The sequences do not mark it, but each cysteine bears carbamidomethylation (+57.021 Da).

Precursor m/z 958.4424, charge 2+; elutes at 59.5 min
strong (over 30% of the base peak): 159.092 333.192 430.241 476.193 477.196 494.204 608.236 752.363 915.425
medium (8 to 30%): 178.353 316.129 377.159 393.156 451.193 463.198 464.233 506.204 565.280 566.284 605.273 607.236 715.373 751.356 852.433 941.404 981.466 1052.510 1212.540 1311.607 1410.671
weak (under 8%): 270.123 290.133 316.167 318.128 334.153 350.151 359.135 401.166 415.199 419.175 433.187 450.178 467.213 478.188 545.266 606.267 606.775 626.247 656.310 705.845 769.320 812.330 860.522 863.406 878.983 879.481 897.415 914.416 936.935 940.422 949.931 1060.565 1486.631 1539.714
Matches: {"[Carbamyl]-FWEVVCAEHGIDPTGR": "80%"}
Observed mass: 1914.870 Da
Marked peaks: 159.092: imm(W); 333.192: y3; 377.159: b2; 415.199: int(WEV); 430.241: y4; 506.204: b3; 545.266: y5; 605.273: b4; 606.775: y11^2+; 656.310: y12^2+; 705.845: y13^2+; 715.373: y7; 852.433: y8; 863.406: y15^2+; 949.931: precursor-17^2+; 981.466: y9; 1052.510: y10; 1212.540: y11; 1311.607: y12; 1410.671: y13; 1486.631: b12; 1539.714: y14

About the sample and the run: Sample origin: Arabidopsis thaliana. Sample conditions: material: whole seedlings; time: 11 days old. The peptides come from proteins digested with trypsin. Data were collected with HCD fragmentation on Orbitrap Fusion Lumos.